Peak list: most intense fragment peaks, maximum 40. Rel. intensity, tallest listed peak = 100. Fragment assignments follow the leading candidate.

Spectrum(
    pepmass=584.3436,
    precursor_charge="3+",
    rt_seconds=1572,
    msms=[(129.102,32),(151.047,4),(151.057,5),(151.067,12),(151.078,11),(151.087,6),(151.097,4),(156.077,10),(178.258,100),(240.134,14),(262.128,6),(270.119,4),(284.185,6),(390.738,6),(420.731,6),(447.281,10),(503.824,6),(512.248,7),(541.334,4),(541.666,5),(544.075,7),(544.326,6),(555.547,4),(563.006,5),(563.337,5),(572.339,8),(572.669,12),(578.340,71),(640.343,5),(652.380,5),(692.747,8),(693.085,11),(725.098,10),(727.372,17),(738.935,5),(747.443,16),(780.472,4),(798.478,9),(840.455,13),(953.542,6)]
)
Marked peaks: 156.077 [y1] | 240.134 [b2-H2O] | 270.119 [y2] | 390.738 [b7-H2O 2+] | 420.731 [y7 2+] | 447.281 [b8-H2O 2+] | 503.824 [b9-H2O 2+] | 512.248 [y4] | 578.340 [precursor-H2O 3+] | 640.343 [y5] | 652.380 [b6-H2O] | 727.372 [y6] | 738.935 [y13-NH3 2+] | 747.443 [y13 2+] | 780.472 [b7-H2O] | 798.478 [b7] | 840.455 [y7] | 953.542 [y8]
Ranking:
  EKGKNIKIISKIENH (0.99)
PTMs: none | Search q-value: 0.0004 | Taxon: Homo sapiens | Observed mass: 1750.009 Da

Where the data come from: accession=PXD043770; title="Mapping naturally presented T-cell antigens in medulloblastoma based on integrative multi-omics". Taxonomy: Homo sapiens. Tissue lysed in CHAPS buffer; HLA-I (W6/32) and HLA-II (Tü39/L243) immunoaffinity purification, TFA elution, ultrafiltration; some ZipTip C18 desalted, others direct injection; label-free DDA on Orbitrap Fusion Lumos. Sample details: material: brain tumor tissue; clinical group: medulloblastoma; extract: HLA class II immunoprecipitation (Tü39 and L243). The peptides went into the measurement without being digested by a protease. The measurements used Orbitrap Fusion Lumos as the mass spectrometer and HCD for fragmentation.